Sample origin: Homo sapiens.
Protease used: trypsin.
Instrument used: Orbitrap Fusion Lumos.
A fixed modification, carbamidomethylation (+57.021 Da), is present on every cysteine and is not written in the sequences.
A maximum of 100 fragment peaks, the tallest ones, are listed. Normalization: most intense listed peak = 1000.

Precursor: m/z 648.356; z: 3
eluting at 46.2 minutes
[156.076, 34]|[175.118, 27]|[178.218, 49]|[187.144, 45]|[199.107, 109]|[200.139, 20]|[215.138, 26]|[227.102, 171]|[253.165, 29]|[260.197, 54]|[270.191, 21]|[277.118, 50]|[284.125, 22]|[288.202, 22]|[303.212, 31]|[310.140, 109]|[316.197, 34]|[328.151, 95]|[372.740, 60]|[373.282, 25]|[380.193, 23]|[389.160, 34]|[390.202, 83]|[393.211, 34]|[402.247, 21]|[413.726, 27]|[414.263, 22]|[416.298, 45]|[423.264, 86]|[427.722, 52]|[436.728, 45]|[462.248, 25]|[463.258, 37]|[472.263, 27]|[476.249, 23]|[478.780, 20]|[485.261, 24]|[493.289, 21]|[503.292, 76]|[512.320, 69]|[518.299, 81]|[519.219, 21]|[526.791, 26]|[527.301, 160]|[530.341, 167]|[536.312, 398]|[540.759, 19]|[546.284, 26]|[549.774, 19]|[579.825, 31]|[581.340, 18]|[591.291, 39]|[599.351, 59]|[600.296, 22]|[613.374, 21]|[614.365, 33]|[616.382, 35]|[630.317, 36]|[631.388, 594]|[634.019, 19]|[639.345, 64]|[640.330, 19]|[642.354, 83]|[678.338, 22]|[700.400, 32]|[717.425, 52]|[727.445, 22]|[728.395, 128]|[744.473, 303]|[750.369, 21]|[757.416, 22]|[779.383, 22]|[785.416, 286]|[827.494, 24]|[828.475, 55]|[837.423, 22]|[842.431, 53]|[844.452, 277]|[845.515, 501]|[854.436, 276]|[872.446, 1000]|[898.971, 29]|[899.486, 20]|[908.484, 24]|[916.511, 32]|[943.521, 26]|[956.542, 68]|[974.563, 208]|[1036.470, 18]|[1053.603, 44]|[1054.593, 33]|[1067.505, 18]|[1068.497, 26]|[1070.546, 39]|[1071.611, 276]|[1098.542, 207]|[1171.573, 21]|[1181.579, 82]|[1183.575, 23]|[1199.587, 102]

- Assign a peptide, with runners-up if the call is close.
  LRLESEGSPETLTNLRK (firm, 99%)

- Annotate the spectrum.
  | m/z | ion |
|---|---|
| 303.212 | y(2) |
| 416.298 | y(3) |
| 530.341 | y(4) |
| 631.388 | y(5) |
| 316.197 | y(5)^2+ |
| 744.473 | y(6) |
| 372.740 | y(6)^2+ |
| 845.515 | y(7) |
| 423.264 | y(7)^2+ |
| 974.563 | y(8) |
| 1071.611 | y(9) |
| 536.312 | y(9)^2+ |
| 579.825 | y(10)^2+ |
| 270.191 | b(2) |
| 512.320 | b(4) |
| 599.351 | b(5) |
| 728.395 | b(6) |
| 785.416 | b(7) |
| 393.211 | b(7)^2+ |
| 872.446 | b(8) |
| 436.728 | b(8)^2+ |
| 1098.542 | b(10) |
| 549.774 | b(10)^2+ |
| 1199.587 | b(11) |
| 600.296 | b(11)^2+ |
| 898.971 | b(16)^2+ |
| 200.139 | y(3)-17^2+ |
| 613.374 | y(5)-18 |
| 614.365 | y(5)-17 |
| 727.445 | y(6)-17 |
| 414.263 | y(7)-18^2+ |
| 956.542 | y(8)-18 |
| 478.780 | y(8)-18^2+ |
| 1053.603 | y(9)-18 |
| 1054.593 | y(9)-17 |
| 527.301 | y(9)-18^2+ |
| 253.165 | b(2)-17 |
| 581.340 | b(5)-18 |
| 854.436 | b(8)-18 |
| 427.722 | b(8)-18^2+ |
| 476.249 | b(9)-18^2+ |
| 1181.579 | b(11)-18 |
| 591.291 | b(11)-18^2+ |
| 700.400 | a(6) |
| 757.416 | a(7) |
| 844.452 | a(8) |
| 1070.546 | a(10) |
| 642.354 | parent-18^3+ |
| 187.144 | internal-TL-28 |
| 199.107 | internal-PE-28 |
| 215.138 | internal-TL |
| 227.102 | internal-PE |
| 310.140 | internal-PET-18 |
| 328.151 | internal-PET |

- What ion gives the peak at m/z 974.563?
  For m/z 974.563, the assignment is y(8): the last 8 residues (ETLTNLRK), charge 1+.

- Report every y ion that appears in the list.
  y2, y3, y4, y5, y6, y7, y8, y9 and y10.

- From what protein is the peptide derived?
  Very-long-chain (3R)-3-hydroxyacyl-CoA dehydratase 3 (HACD3, Q9P035), residues 131 to 147.